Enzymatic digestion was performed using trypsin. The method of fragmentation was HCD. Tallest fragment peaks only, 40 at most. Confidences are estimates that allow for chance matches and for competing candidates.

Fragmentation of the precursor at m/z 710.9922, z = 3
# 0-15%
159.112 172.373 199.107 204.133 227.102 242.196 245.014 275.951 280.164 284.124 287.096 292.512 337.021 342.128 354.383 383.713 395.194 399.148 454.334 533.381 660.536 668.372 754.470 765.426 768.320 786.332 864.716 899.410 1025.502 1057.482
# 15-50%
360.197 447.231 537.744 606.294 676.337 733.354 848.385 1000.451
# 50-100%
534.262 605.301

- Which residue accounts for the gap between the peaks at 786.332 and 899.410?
  Subtraction gives 113.078, which matches the residue mass of leucine or isoleucine (L/I) (113.084).

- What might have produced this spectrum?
  EPVSPM(ox)ELTGPEDGAASSGAGR (firm)

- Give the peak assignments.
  [(360.197, "y4"), (447.231, "y5 +S"), (534.262, "y6 +S"), (605.301, "y7 +A"), (676.337, "y8 +A"), (733.354, "y9 +G"), (848.385, "y10 +D"), (537.744, "y12(2+) +PE"), (227.102, "b2 +EP"), (786.332, "b7"), (899.410, "b8 +L"), (1000.451, "b9 +T"), (1057.482, "b10 +G"), (395.194, "b4-H2O"), (768.320, "b7-H2O"), (199.107, "a2"), (284.124, "internal GPE"), (342.128, "internal PED"), (399.148, "internal GPED")]

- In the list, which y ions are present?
  y4, y5, y6, y7, y8, y9, y10 and y12.

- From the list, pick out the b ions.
  b2, b7, b8, b9 and b10.